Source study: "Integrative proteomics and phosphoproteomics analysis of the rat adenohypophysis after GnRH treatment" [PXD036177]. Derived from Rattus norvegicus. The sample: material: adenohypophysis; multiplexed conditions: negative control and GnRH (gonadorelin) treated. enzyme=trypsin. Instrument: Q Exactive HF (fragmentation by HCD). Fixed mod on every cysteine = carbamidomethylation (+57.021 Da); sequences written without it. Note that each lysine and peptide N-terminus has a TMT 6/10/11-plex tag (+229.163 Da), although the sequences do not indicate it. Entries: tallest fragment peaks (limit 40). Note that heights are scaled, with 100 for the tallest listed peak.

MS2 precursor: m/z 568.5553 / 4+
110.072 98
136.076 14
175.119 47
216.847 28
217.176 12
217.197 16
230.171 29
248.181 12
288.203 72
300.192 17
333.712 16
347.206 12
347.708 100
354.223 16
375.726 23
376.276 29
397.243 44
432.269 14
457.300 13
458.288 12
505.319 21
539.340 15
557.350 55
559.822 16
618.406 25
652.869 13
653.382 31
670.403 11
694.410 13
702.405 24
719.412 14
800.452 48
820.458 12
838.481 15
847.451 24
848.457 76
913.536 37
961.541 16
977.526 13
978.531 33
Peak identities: y1 +R 175.12; y3 +AT 347.21; b5++ 375.73; b6++ +L 432.27; imm. H 110.07; imm. Y 136.08; tag ion 230.17
First choice: HAVVNLINYQDDAELATR
Probability: 60%
Other contenders: something unlisted (40%)